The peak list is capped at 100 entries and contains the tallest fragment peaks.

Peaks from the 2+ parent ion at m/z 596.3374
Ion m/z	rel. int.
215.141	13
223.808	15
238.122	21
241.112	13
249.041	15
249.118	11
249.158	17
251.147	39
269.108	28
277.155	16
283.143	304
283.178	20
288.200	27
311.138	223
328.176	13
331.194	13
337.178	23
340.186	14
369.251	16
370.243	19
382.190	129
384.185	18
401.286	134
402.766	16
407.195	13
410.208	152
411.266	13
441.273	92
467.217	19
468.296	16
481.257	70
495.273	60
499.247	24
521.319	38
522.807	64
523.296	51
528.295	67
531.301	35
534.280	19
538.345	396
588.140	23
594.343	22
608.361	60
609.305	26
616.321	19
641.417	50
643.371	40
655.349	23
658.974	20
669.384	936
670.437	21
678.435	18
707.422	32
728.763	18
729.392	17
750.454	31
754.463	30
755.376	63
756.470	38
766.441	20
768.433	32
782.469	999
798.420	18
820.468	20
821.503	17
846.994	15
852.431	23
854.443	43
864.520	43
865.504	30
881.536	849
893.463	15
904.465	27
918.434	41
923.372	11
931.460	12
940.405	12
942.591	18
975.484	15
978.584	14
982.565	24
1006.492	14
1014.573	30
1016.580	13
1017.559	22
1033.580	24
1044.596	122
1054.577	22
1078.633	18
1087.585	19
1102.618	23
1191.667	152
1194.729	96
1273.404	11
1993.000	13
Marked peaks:
y2 +LR: 288.200
y3 +I: 401.286
y4 +H: 538.345
y5 +M: 669.384
y6 +I: 782.469
y7 +V: 881.536
y7^2+: 441.273
y8 +Y: 1044.596
y8^2+: 522.807
b2 +FY: 311.138
b3 +V: 410.208
b4 +I: 523.296
b7 +MHI: 904.465
b8 +L: 1017.559
y4-17: 521.319
y7-17: 864.520
a2: 283.143
precursor: 1191.667
int MH-28: 241.112
int HI: 251.147
int MH: 269.108
int IMH: 382.190
int VIMH: 481.257
int IMHI: 495.273
Candidate peptides: {"FYVIMHILR": "very strong"}
Formula: C58H90N14O11S; Monoisotopic mass: 1190.6634 Da; Matched intensity: 75%; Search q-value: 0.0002; Source protein: SKA complex subunit 1 (Ska1, Q9CPV1); Position in protein: 227-235; Taxon: Mus musculus; Order taken from the database: none

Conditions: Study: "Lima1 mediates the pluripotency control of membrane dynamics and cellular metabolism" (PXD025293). This sample is of Mus musculus origin. Conditions of this sample: treatment: proximity-dependent biotinylation of Lima1 interactors; extract: anti-biotin antibody enrichment of biotinylated peptides. Digestion enzyme: trypsin. MS used: timsTOF Pro. Peaks come from MaxQuant's processed lists, in which most multiply charged fragments are given as 1+.